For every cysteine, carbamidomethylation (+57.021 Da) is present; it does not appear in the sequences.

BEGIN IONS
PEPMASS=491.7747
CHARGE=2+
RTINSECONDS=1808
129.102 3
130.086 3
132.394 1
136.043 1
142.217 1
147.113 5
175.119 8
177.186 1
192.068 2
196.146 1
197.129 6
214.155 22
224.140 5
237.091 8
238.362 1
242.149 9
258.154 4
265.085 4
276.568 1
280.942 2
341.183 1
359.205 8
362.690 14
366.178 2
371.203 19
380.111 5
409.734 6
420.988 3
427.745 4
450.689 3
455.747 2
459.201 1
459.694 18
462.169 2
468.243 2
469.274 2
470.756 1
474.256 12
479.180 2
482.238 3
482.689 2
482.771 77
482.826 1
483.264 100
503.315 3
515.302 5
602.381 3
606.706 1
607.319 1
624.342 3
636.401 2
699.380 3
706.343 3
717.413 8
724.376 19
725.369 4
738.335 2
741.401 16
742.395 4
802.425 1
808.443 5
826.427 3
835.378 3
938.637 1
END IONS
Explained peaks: y1 = 175.119, a2 = 214.155, b2-H2O = 224.140, b2 = 242.149, y4²⁺ = 258.154, y3 = 359.205, y6-NH3²⁺ = 362.690, y6²⁺ = 371.203, y7²⁺ = 427.745, b4 = 468.243, p-H2O²⁺ = 482.771, p-NH3²⁺ = 483.264, y4 = 515.302, b5-NH3 = 607.319, b5 = 624.342, y6-NH3 = 724.376, y6 = 741.401, b7 = 808.443
Match: QLPERPSR
Confidence in the match: strong
Calculated mass: 981.5356 Da | Precursor error: -0.7 ppm | Bonds covered: 5 of 7 | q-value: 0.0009 | Precursor neutral mass: 981.535 Da | Order taken from the database: P3-E4, P6-S7

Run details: The specimen is from Schizosaccharomyces pombe. The study asks which proteins associate with the essential fission yeast G-patch protein Cwf28, to place it within the spliceosome. Native Cwf28-containing complexes were isolated by tandem affinity purification from a TAP-tagged strain and identified by LC-MS/MS. Two biological replicates were each measured in technical duplicate, with no control pulldown. Sample details: strain: h- cwf28-TAP::KanMX4; genotype: Cwf28 C-terminally TAP-tagged; material: tandem affinity purification eluate from cells; treatment: bait: Cwf28-TAP; medium: YE + 5S, 32 °C; extract: tandem affinity purification, tryptic digest. The peptides come from proteins digested with trypsin. The mass spectrometer used was LTQ Orbitrap Elite, with HCD as the fragmentation method.